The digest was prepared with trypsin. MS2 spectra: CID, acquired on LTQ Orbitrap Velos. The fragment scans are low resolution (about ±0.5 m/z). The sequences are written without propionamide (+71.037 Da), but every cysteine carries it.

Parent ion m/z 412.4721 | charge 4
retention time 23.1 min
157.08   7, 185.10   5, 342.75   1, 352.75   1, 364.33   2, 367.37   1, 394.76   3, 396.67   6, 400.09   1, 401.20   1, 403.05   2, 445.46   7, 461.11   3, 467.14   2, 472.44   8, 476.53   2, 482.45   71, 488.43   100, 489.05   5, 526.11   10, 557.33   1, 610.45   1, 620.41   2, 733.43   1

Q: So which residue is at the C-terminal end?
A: K, lysine.

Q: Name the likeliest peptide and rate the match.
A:
* AIEDKM[Oxidation]PLLSEKEK - 99%

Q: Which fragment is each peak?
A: {"157.08": "a2", "185.10": "b2", "445.46": "y11 3+", "472.44": "y8 2+", "482.45": "y12-H2O 3+", "488.43": "y12 3+", "526.11": "y13 3+"}